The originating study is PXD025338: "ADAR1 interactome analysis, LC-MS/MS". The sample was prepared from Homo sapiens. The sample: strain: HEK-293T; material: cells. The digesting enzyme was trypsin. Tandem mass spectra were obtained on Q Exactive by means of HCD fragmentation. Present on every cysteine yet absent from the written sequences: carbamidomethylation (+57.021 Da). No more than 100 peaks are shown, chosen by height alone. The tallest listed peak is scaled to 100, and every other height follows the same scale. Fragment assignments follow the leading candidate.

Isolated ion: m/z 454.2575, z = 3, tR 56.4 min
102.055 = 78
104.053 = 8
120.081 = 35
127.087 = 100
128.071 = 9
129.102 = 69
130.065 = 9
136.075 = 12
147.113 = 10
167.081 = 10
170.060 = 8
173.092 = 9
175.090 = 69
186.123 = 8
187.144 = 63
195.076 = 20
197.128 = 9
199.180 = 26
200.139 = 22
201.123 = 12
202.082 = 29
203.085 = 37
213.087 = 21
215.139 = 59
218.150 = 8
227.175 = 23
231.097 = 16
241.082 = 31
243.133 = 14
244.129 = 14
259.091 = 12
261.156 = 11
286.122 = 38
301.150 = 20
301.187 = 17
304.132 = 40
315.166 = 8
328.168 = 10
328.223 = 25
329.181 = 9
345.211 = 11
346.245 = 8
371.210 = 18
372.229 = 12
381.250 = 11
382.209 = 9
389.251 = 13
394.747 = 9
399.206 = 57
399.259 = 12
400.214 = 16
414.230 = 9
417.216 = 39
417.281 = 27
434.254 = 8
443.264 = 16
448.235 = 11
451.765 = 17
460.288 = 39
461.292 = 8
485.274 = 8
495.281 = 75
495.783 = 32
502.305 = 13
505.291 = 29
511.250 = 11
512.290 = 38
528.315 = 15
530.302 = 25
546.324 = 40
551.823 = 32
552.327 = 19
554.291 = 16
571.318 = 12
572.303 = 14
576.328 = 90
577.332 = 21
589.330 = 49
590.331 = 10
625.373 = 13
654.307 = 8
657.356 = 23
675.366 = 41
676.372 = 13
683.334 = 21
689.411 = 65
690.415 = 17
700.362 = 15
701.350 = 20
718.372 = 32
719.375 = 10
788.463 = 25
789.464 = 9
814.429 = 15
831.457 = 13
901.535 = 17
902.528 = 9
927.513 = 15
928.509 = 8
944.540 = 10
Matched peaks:
147.113 → y1
218.150 → y2
389.251 → y3
460.288 → y4
589.330 → y5
718.372 → y6
831.457 → y7
944.540 → y8
203.085 → b2
304.132 → b3
417.216 → b4
530.302 → b5
572.303 → b10++
129.102 → y1-H2O
200.139 → y2-H2O
201.123 → y2-NH3
443.264 → y4-NH3
571.318 → y5-H2O
700.362 → y6-H2O
701.350 → y6-NH3
814.429 → y7-NH3
927.513 → y8-NH3
286.122 → b3-H2O
399.206 → b4-H2O
512.290 → b5-H2O
625.373 → b6-H2O
175.090 → a2
502.305 → a5
328.223 → internal-TIL
102.055 → immonium E
104.053 → immonium M
461.292 → y4 iso1
590.331 → y5 iso1
719.375 → y6 iso1
928.509 → y8-NH3 iso1
Assignment: AMTILLEEAK[+43.0058]AK, probability 90%
PTMs: carbamylation on K10
Molecular formula: C59H105N15O19S
Error: +5.5 ppm
Matched intensity: 39%
Bond coverage: 10 of 11
From protein: Double-stranded RNA-specific adenosine deaminase (ADAR, P55265)
Measured neutral mass: 1359.751 Da
Residues whose order the peaks leave open: A1-M2